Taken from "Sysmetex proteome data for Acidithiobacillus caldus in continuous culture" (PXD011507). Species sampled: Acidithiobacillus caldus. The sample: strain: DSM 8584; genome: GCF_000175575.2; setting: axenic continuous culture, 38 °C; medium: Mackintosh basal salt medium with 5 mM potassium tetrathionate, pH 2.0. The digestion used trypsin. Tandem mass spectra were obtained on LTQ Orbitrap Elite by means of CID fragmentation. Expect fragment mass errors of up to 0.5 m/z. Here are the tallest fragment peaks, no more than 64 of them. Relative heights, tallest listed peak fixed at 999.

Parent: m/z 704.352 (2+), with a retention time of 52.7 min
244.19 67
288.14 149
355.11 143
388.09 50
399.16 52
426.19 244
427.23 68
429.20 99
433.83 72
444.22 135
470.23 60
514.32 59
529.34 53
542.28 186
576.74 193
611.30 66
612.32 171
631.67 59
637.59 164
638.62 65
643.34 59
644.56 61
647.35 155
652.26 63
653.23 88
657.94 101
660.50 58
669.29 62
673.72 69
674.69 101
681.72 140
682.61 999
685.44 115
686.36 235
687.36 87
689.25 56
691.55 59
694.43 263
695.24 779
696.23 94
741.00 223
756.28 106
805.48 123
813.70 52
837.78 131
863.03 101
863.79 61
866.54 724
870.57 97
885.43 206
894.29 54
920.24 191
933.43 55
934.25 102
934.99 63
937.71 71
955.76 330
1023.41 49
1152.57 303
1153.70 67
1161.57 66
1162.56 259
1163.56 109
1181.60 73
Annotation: y10²⁺ 576.74; y11²⁺ 612.32; y5 669.29; precursor-H2O²⁺ 695.24; y6 756.28; y7 885.43; y10 1152.57; y10 isotope 1153.70
Assignment: PSAPAVESFAEFR (highly likely)
Modified residues: none | Chemical formula: C64H94N16O20 | Calculated monoisotopic mass: 1406.6830 Da | Bond coverage: 5 of 12 | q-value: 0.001 | Order not shown by the fragments: P1-S2, P4-V6, F9-R13